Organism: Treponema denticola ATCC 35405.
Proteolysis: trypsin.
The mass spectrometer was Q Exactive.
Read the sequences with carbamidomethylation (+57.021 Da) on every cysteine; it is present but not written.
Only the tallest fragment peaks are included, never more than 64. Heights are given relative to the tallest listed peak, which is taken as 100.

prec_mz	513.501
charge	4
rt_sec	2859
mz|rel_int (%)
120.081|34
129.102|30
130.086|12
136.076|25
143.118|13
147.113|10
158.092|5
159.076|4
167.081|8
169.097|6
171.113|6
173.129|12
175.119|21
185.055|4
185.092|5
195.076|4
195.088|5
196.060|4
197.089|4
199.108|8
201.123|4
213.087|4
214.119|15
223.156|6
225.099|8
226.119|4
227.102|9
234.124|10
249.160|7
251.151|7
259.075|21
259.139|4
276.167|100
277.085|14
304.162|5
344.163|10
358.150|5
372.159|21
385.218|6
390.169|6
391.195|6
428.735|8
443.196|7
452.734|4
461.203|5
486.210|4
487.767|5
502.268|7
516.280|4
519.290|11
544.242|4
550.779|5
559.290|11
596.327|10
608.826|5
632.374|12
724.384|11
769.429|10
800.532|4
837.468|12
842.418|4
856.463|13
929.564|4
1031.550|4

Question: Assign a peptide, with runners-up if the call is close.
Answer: EM[+15.9949]IATDSAVNFSHIKDTR (prob. 99%)

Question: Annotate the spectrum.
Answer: 175.12 (y1), 276.17 (y2), 391.20 (y3), 519.29 (y4), 632.37 (y5), 769.43 (y6), 385.22 (y6++), 856.46 (y7), 428.74 (y7++), 502.27 (y8++), 559.29 (y9++), 608.83 (y10++), 277.09 (b2), 390.17 (b3), 461.20 (b4), 158.09 (y1-NH3), 259.14 (y2-NH3), 550.78 (y9-NH3++), 213.09 (b2-CH4SO), 259.08 (b2-H2O), 372.16 (b3-H2O), 443.20 (b4-H2O), 544.24 (b5-H2O), 143.12 (int. AV-CO), 159.08 (int. SA), 171.11 (int. AV), 214.12 (int. VN), 223.16 (int. HI-CO), 225.10 (int. SH), 251.15 (int. HI), 486.21 (int. NFSH), 120.08 (Imm-F)

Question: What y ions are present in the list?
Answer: y1, y2, y3, y4, y5, y6, y7, y8, y9 and y10.

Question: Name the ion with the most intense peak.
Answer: The peak at m/z 276.167 is assigned to y2, which represents the last 2 residues (TR), charge 1+.

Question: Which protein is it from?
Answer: Oligopeptide/dipeptide ABC transporter, peptide-binding protein (TDE_1273, Q73N82), residues 443 to 460.